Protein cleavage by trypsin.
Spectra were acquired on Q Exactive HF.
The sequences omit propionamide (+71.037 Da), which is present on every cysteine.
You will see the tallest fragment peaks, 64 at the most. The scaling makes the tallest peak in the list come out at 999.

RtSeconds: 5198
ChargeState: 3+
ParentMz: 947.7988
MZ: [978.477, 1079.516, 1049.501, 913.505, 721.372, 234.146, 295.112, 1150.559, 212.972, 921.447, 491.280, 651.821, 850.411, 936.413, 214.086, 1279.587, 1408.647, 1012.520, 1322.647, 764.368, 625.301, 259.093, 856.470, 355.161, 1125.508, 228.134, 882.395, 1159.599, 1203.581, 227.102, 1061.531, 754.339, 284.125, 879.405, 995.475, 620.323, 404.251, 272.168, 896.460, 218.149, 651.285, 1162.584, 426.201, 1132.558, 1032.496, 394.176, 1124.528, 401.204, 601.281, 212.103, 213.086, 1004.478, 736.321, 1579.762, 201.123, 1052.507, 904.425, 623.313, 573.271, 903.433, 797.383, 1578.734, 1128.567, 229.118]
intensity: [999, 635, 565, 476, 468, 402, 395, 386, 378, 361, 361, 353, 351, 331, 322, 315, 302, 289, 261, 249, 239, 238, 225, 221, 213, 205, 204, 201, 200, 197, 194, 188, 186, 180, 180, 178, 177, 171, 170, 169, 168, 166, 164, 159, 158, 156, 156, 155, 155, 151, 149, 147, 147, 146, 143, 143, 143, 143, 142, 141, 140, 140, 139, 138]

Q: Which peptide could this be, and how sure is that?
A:
1) FM[Oxidation]VEQLDGILTGLEEATGAETESGISK: near certain, 99%

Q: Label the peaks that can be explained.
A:
978.477	y10
1079.516	y11
1049.501	b9
721.372	y7
234.146	y2
295.112	b2
1150.559	y12
921.447	y9
491.280	y5
850.411	y8
936.413	b8
1279.587	y13
1408.647	y14
764.368	b6
259.093	int. EE
1061.531	y11-H2O
879.405	b7
620.323	y6
404.251	y4
651.285	b5
1162.584	b10
1132.558	y12-H2O
394.176	b3
401.204	int. TGLE
201.123	int. IS
904.425	y9-NH3
903.433	y9-H2O
1578.734	y16
229.118	int. VE

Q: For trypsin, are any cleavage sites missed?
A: No.

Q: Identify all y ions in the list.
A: y2, y4, y5, y6, y7, y8, y9, y10, y11, y12, y13, y14 and y16.

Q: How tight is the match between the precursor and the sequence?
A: Referenced to the computed m/z of 947.7952, the error is +3.8 ppm.